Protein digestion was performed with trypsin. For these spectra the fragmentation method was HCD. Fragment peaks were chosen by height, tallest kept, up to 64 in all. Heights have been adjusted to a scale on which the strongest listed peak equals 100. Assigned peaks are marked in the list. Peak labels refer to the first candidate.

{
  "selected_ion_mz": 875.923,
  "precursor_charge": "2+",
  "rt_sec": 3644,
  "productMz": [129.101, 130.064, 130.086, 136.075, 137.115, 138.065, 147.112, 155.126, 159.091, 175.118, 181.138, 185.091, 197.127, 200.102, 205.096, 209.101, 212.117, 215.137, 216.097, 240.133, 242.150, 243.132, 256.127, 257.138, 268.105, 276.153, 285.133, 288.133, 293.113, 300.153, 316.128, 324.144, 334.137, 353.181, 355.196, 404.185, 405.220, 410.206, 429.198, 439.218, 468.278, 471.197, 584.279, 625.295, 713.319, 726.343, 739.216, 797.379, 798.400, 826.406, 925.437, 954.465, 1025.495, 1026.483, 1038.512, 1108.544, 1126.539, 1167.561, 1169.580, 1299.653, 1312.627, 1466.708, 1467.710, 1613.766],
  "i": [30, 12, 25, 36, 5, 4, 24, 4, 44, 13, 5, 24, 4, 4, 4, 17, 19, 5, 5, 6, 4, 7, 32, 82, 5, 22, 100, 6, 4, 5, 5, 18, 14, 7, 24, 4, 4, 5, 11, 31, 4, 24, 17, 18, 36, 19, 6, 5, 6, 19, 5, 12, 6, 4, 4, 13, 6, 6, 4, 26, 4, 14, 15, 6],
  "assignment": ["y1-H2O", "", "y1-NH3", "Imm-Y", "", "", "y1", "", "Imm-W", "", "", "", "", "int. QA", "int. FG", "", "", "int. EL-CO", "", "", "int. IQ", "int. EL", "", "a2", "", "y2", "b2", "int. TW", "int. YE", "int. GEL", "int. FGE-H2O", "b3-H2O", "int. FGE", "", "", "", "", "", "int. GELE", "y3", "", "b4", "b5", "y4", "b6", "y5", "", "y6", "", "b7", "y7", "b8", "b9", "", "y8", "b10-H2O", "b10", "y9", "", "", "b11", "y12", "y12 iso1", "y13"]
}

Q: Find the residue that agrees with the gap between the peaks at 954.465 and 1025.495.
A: The gap is 71.030, which matches alanine (A), residue mass 71.037.

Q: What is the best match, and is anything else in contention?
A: HFGELEIQATWYEK (prob. 99%)

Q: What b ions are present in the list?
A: b2, b4, b5, b6, b7, b8, b9, b10 and b11.

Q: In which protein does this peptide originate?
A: Serine/threonine-protein kinase mTOR (MTOR, P42345), residues 1439 to 1452.